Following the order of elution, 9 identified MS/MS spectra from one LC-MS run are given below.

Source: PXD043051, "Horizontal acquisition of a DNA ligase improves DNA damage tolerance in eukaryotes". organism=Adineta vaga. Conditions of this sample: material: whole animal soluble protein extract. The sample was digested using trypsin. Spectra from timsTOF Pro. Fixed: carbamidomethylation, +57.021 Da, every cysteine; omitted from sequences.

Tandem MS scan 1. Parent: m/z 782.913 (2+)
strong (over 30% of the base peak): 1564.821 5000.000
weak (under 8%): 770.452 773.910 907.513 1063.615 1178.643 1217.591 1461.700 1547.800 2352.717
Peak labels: 770.452 (y8); 907.513 (y9); 1063.615 (y10); 1178.643 (y11); 773.910 (prec-18^2); 1564.821 (prec)
Rank 1: GTLDDRHPLSVGAAR
Assignment confidence: probable, 90%
Alternative assignments: none close

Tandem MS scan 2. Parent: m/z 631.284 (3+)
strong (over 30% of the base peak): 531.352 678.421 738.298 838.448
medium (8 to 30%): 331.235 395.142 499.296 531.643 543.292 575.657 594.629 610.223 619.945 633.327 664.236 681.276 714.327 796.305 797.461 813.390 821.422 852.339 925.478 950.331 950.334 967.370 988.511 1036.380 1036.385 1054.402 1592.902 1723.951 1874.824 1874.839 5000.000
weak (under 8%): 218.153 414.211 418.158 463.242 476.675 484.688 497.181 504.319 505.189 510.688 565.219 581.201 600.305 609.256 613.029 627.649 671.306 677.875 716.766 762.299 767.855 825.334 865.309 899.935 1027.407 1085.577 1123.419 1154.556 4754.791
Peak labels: 218.153 (y2); 331.235 (y3); 531.352 (y5); 678.421 (y6); 838.448 (y7); 925.478 (y8); 463.242 (y8^2); 1154.556 (y10); 767.855 (y13^2); 609.256 (b5); 738.298 (b6); 852.339 (b7); 967.370 (b8); 1054.402 (b9); 821.422 (y7-17); 418.158 (b7-17^2); 950.334 (b8-17); 1036.385 (b9-18); 395.142 (int. SCF)
Rank 1: GNWHNENDSCFSLLAK
Assignment confidence: secure, 99%
Alternative assignments: none close

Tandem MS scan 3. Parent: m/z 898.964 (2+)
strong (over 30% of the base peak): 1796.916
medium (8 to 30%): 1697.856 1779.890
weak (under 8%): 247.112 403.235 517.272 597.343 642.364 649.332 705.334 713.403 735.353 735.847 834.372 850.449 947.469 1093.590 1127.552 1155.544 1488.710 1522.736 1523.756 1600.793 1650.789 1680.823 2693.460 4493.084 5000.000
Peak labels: 403.235 (y4); 517.272 (y5); 705.334 (y7); 834.372 (y8); 947.469 (y9); 1155.544 (y11); 1600.793 (y15); 1697.856 (y16); 642.364 (b6); 713.403 (b7); 850.449 (b8); 1522.736 (b15); 1650.789 (b16); 735.353 (y14-18^2); 735.847 (y14-17^2); 1680.823 (y16-17); 1796.916 (prec)
Rank 1: VPLQGFAHLEGMNGAQK
Assignment confidence: secure, 99%
Alternative assignments: none close

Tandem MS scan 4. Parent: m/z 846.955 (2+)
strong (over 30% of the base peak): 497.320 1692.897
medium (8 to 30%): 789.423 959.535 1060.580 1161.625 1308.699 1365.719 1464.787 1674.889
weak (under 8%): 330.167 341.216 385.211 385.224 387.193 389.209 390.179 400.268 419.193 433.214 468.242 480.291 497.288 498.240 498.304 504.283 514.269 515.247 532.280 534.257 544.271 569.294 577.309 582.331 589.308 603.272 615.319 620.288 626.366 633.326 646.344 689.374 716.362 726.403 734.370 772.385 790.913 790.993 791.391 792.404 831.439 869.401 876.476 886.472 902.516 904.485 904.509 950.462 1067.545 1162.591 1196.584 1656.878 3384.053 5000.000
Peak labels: 400.268 (y3); 497.320 (y4); 626.366 (y5); 789.423 (y6); 902.516 (y7); 959.535 (y8); 1060.580 (y9); 1161.625 (y10); 1308.699 (y11); 1365.719 (y12); 1464.787 (y13); 385.211 (b4); 532.280 (b5); 633.326 (b6); 734.370 (b7); 791.391 (b8); 904.485 (b9); 1067.545 (b10); 1196.584 (b11); 480.291 (y4-17); 646.344 (y11-17^2); 514.269 (b5-18); 615.319 (b6-18); 716.362 (b7-18); 886.472 (b9-18); 504.283 (a5); 1692.897 (prec); 419.193 (int. DVGF)
Rank 1: LDVGFTTGLYEPPKR
Assignment confidence: secure, 99%
Alternative assignments: none close

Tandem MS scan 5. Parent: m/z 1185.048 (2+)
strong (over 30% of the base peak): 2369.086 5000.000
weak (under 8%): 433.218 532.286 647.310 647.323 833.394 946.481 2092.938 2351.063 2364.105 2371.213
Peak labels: 433.218 (y4); 532.286 (y5); 647.310 (y6); 833.394 (y7); 946.481 (y8); 2092.938 (y18); 2369.086 (prec)
Rank 1: YLGITNEDCQTQIWDVNSGR
Assignment confidence: probable, 90%
Alternative assignments: none close

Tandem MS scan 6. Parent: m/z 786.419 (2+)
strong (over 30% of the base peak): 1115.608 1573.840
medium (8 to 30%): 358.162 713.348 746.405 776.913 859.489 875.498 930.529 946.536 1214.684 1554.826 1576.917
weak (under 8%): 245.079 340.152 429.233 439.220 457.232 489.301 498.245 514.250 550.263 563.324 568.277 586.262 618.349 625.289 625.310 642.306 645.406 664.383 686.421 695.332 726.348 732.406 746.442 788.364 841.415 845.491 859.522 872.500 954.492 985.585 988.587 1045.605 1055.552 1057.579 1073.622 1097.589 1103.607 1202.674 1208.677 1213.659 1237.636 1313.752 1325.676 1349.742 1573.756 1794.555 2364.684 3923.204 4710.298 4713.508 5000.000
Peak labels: 489.301 (y4); 618.349 (y5); 746.405 (y6); 859.489 (y7); 930.529 (y8); 1115.608 (y10); 1214.684 (y11); 664.383 (y12^2); 245.079 (b2); 358.162 (b3); 457.232 (b4); 514.250 (b5); 642.306 (b6); 713.348 (b7); 954.492 (b9); 1097.589 (y10-18); 340.152 (b3-18); 439.220 (b4-18); 625.289 (b6-17); 695.332 (b7-18); 429.233 (a4)
Rank 1: EDLVGQALQELQTK
Assignment confidence: secure, 99%
Alternative assignments: none close

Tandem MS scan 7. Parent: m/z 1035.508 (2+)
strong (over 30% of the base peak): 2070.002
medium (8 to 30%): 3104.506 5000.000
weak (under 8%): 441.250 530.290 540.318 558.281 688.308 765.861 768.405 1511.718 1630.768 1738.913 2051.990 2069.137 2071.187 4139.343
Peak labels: 441.250 (y3); 540.318 (y4); 768.405 (y6); 1738.913 (y14); 558.281 (b5); 765.861 (b13^2); 2070.002 (prec)
Rank 1: ESDLLMEHSFLNNVFFK
Assignment confidence: probable, 90%
Alternative assignments: none close

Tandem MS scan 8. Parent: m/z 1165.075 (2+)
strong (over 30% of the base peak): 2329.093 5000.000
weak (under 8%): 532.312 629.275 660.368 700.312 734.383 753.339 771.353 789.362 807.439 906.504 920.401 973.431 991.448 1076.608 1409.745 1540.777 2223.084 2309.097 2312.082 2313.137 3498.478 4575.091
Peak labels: 532.312 (y5); 660.368 (y6); 807.439 (y7); 906.504 (y8); 1076.608 (y10); 1409.745 (y13); 1540.777 (y14); 789.362 (b8); 920.401 (b9); 991.448 (b10); 629.275 (b6-18); 700.312 (b7-18); 771.353 (b8-18); 973.431 (b10-18)
Rank 1: SIDETTAAMAFDGIVFQGQSLK
Assignment confidence: probable, 90%
Alternative assignments: none close

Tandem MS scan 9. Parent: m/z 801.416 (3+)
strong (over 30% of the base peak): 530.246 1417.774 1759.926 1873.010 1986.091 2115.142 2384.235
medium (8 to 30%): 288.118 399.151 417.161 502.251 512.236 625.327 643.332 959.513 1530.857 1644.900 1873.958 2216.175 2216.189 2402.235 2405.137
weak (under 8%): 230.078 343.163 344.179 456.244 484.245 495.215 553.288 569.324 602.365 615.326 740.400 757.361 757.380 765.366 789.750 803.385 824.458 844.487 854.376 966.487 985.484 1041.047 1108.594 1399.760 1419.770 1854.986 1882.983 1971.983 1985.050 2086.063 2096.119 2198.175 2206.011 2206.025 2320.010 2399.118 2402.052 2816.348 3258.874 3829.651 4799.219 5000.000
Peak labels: 1759.926 (y15); 1873.010 (y16); 1986.091 (y17); 2216.175 (y19); 1108.594 (y19^2); 417.161 (b4); 530.246 (b5); 643.332 (b6); 615.326 (b11^2); 765.366 (b14^2); 1971.983 (b18); 1854.986 (y16-18); 2198.175 (y19-18); 399.151 (b4-18); 512.236 (b5-18); 625.327 (b6-18); 288.118 (a3); 502.251 (a5); 2402.235 (prec)
Rank 1: DAETILHQHAIQGDITDIQRK
Assignment confidence: probable, 90%
Alternative assignments: none close